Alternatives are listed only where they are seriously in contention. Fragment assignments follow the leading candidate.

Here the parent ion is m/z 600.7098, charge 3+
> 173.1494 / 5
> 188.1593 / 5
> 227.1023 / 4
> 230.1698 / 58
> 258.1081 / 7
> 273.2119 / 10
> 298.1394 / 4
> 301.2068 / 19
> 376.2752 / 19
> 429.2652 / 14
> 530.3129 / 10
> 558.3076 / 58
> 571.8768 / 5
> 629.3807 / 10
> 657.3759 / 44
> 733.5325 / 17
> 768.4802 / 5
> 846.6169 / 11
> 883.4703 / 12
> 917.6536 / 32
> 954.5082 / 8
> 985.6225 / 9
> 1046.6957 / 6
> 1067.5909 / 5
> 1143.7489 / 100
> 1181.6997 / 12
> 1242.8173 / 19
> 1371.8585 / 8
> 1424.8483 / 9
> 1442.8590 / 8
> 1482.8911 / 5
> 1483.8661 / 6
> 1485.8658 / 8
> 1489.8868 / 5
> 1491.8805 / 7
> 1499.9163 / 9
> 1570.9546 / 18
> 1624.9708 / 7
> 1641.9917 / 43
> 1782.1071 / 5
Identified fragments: 376.28 y1, 733.53 y2, 846.62 y3, 917.65 y4, 1046.70 y5, 1143.75 y6, 1242.82 y7, 1371.86 y8, 1499.92 y9, 301.21 b1, 429.27 b2, 558.31 b3, 657.38 b4, 883.47 b6, 954.51 b7, 1067.59 b8, 1424.85 b9, 1482.89 y9-NH3, 273.21 a1, 530.31 a3, 629.38 a4, 227.10 int PE, 258.11 int QE, 298.14 int PEA, 768.48 int PEAIK(+229.16), 230.17 cleaved tag
ID: (+229.16)-AQEVPEAIK(+229.16)K(+229.16) (very high, 99%)
Theoretical neutral mass: 1799.1125 Da; Intensity explained: 78%; Bond coverage: 9 of 9; From protein: Small ribosomal subunit protein uS5 (rpsE, P66578); Residues: 53-62; Neutral mass: 1799.108 Da; Residues whose order the peaks leave open: none

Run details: Organism(s): Staphylococcus aureus. Proteolysis: trypsin. Recorded on Q Exactive.